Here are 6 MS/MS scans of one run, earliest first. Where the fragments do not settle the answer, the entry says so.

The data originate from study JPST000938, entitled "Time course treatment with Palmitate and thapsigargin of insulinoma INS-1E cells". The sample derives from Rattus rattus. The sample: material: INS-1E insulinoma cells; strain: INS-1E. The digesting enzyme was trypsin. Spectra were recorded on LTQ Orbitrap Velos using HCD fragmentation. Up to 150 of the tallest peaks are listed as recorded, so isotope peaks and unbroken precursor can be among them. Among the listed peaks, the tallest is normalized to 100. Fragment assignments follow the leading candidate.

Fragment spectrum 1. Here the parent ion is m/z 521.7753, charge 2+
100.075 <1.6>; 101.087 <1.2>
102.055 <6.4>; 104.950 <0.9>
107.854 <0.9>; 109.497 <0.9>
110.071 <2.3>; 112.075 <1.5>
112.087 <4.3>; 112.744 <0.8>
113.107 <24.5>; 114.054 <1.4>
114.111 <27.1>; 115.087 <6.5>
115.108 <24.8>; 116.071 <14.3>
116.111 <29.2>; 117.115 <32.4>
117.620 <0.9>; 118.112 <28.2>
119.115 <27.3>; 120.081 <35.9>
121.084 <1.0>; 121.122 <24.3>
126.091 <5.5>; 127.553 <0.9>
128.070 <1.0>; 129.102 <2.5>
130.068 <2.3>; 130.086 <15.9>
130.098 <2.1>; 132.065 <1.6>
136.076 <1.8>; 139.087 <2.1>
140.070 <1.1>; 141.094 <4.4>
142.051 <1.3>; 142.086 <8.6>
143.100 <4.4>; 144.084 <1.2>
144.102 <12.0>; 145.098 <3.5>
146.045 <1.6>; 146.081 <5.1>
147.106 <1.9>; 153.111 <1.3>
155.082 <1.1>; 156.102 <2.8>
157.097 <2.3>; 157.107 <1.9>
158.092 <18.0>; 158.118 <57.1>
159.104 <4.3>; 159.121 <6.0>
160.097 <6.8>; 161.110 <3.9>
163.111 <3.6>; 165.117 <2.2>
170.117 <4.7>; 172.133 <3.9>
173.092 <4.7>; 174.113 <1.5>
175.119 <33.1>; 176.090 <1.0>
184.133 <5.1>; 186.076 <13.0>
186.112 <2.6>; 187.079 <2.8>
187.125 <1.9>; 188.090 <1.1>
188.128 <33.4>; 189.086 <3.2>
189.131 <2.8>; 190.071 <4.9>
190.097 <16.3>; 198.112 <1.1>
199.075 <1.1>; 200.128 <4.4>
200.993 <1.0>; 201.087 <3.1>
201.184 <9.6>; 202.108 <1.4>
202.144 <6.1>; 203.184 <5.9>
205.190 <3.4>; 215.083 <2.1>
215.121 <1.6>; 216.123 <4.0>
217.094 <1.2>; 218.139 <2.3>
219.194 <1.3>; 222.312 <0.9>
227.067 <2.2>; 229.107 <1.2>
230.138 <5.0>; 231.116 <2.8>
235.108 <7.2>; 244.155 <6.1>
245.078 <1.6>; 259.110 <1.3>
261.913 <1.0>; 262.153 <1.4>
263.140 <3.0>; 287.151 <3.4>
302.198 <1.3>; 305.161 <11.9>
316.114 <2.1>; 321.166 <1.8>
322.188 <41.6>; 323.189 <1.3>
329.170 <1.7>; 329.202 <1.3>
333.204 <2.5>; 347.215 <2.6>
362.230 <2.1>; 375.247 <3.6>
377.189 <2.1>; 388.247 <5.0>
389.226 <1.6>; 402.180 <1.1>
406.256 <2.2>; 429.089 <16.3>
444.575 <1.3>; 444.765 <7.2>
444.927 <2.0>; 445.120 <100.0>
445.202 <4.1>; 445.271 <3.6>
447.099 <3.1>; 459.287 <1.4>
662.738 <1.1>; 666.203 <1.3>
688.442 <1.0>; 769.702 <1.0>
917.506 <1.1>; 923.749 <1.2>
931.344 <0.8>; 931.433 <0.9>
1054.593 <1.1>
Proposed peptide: none found

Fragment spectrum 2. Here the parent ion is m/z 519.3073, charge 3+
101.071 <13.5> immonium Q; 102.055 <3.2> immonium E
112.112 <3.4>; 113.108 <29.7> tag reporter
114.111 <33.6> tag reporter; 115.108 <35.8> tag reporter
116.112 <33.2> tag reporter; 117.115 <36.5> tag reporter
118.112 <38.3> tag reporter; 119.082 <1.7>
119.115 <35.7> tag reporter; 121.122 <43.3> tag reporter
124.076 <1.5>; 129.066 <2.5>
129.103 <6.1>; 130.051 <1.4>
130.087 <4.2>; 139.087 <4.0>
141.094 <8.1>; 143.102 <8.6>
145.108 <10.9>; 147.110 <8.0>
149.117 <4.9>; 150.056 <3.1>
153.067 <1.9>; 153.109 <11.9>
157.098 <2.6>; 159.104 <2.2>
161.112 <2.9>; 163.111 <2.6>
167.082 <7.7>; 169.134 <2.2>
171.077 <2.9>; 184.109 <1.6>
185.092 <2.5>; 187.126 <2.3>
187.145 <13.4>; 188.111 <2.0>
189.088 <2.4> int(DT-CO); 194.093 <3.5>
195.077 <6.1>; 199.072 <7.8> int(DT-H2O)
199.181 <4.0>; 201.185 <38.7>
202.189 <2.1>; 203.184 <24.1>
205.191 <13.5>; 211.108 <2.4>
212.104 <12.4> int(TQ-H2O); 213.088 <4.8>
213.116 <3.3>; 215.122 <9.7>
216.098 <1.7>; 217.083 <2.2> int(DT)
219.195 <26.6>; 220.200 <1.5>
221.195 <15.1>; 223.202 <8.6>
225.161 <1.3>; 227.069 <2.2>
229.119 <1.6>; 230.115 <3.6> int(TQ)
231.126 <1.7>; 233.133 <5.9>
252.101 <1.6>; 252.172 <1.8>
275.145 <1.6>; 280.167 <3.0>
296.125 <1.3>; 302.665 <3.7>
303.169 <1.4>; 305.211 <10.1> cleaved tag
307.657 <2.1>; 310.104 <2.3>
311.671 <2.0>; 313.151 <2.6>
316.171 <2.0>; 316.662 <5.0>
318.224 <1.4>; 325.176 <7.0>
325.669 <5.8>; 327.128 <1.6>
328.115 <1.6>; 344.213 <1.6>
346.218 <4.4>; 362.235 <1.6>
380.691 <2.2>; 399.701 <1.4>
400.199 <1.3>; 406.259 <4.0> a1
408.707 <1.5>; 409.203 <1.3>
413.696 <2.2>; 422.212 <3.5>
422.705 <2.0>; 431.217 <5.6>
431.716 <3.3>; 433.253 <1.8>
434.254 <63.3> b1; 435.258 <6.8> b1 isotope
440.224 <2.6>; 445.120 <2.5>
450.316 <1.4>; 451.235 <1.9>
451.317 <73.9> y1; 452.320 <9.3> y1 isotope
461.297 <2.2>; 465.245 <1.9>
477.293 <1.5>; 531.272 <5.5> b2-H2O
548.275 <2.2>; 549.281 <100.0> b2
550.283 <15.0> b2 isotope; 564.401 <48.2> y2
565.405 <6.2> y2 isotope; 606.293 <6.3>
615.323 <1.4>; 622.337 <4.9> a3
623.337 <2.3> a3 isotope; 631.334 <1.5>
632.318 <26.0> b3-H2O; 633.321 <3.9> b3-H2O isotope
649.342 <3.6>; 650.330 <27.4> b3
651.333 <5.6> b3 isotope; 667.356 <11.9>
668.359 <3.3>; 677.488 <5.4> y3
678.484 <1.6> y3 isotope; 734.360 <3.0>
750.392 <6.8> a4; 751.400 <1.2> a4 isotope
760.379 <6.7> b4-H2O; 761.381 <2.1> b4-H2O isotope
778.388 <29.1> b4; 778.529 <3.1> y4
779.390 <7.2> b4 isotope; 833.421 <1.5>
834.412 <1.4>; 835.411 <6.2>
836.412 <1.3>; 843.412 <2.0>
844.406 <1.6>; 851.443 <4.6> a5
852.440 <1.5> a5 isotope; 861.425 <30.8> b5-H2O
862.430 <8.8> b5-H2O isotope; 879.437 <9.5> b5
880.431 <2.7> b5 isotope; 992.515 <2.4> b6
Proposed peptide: [+304.2054]-EDTQTLLK[+304.2054]
Est. probability: 95%
Mass error: -5.0 ppm | Share of listed intensity explained: 66% | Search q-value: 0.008 | Stretches of unproven order: none

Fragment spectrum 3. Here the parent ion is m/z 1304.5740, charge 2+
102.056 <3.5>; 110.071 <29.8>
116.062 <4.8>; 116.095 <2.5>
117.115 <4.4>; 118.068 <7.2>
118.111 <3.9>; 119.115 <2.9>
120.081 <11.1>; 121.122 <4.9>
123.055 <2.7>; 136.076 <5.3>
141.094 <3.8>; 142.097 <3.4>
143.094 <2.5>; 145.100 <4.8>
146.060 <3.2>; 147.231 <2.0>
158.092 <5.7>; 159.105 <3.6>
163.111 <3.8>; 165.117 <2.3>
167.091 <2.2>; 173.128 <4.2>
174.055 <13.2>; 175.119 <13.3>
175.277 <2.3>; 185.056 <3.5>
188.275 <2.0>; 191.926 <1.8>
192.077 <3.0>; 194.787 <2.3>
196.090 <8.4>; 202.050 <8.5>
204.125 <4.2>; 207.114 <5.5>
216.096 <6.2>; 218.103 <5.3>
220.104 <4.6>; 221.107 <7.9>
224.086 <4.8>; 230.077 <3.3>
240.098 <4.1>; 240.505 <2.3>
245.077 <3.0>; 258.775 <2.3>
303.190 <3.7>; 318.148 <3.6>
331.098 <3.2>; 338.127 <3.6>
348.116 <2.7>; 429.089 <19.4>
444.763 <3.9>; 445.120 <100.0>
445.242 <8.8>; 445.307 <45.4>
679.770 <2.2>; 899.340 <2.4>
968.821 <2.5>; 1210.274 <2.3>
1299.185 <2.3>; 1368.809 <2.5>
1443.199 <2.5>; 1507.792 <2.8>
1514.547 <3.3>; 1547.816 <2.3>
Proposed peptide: unidentified

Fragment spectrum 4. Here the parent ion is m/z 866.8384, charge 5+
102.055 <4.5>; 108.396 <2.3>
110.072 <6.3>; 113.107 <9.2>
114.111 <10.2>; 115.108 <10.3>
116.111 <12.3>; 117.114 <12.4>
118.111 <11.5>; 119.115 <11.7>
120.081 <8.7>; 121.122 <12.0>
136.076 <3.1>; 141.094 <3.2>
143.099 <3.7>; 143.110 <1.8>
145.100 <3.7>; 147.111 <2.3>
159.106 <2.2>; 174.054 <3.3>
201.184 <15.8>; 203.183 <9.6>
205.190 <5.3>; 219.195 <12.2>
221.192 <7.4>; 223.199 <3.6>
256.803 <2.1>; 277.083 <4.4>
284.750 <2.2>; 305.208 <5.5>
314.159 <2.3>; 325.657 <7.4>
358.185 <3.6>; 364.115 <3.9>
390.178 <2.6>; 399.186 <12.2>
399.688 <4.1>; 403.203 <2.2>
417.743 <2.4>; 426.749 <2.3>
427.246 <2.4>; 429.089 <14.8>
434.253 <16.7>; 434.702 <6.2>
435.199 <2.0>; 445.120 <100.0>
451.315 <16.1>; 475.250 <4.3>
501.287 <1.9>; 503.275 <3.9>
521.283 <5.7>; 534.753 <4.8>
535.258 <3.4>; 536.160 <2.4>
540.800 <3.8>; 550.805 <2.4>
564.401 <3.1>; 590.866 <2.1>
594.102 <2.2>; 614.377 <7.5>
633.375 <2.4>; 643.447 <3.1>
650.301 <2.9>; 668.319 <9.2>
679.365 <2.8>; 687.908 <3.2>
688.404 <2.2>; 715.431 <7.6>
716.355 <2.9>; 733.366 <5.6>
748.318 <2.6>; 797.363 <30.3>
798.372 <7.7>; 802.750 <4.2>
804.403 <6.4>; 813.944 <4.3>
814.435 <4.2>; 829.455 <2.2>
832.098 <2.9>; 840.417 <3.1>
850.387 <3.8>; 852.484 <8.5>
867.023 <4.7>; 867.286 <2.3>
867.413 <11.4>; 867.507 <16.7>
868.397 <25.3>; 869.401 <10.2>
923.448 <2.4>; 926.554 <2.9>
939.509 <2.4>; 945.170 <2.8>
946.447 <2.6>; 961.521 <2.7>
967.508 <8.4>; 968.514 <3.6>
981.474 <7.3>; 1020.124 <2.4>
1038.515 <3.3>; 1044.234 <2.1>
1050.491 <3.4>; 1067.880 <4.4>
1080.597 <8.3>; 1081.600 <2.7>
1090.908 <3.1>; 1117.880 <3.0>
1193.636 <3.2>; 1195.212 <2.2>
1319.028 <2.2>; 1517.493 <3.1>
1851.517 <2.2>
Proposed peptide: unassigned

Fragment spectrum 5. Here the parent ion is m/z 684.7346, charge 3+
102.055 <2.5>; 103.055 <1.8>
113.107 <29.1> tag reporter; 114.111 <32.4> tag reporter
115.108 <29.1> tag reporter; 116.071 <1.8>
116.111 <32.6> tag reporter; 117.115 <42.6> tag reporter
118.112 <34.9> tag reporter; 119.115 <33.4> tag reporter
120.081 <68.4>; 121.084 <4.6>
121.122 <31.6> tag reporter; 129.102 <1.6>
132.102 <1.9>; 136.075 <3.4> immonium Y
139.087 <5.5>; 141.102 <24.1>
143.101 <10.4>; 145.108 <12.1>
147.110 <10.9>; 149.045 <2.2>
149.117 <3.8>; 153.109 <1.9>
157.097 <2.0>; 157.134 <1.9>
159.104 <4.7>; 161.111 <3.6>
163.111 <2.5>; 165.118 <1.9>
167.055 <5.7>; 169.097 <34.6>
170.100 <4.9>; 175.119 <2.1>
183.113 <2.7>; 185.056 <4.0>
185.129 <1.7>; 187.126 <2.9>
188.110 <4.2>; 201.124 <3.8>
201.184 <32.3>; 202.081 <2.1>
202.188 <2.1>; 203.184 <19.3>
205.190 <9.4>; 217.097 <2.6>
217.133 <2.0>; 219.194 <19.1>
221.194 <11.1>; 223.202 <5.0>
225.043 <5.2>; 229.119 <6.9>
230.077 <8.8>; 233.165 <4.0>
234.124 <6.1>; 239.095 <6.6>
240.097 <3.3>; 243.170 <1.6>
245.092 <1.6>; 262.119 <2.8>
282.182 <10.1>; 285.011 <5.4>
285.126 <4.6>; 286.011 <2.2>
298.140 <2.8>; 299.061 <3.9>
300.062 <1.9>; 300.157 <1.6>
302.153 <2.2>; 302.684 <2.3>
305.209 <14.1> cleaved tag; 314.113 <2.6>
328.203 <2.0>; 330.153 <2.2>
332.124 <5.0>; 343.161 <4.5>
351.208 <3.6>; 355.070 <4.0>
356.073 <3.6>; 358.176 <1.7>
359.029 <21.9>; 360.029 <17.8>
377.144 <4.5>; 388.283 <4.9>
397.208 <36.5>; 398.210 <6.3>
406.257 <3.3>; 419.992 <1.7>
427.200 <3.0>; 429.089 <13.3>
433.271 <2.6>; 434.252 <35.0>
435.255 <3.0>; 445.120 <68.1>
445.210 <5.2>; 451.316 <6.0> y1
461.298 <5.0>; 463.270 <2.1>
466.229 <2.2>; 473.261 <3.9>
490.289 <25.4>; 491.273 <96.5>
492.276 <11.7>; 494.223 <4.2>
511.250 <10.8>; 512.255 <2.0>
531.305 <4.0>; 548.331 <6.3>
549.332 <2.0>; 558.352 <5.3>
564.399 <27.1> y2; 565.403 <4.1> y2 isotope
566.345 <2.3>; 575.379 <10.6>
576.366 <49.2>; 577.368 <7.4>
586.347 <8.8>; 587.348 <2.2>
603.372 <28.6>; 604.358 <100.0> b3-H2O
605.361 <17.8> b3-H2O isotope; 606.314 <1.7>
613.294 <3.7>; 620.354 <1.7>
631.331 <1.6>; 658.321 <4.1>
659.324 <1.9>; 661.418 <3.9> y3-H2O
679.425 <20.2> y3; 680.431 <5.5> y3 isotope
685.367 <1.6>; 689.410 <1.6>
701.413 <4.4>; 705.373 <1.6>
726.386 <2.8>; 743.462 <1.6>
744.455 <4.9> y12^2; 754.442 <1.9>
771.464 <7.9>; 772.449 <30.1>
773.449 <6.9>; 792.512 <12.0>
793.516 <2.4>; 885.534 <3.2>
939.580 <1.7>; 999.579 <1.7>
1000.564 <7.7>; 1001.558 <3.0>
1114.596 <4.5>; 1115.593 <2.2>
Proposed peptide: [+304.2054]-YPGAVLSGNLPDLK[+304.2054]
Est. probability: 45%
Other contenders: [+304.2054]-LDRELRGLDDIK[+304.2054] at M+1 5%

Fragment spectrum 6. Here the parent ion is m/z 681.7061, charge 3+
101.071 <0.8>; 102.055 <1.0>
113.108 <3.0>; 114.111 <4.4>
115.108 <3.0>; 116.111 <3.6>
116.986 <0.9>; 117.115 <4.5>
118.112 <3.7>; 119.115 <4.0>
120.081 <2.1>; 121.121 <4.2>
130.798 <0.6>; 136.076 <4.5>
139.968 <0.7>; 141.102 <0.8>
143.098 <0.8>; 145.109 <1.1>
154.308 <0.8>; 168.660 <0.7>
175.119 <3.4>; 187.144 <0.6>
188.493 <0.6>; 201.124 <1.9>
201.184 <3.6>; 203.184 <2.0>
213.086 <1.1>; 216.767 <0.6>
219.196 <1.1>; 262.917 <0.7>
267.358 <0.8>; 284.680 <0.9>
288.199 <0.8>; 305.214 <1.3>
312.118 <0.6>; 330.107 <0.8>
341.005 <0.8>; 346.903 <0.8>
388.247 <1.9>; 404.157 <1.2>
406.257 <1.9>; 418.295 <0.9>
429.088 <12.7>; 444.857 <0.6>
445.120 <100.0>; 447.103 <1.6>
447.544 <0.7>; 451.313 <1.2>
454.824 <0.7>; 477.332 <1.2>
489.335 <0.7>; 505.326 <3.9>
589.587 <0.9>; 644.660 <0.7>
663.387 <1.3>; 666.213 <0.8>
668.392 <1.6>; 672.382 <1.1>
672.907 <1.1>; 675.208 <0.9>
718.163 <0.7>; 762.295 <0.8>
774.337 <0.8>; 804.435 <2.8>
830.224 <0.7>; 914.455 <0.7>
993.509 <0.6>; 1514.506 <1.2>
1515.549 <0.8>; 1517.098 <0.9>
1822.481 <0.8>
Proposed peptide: unidentified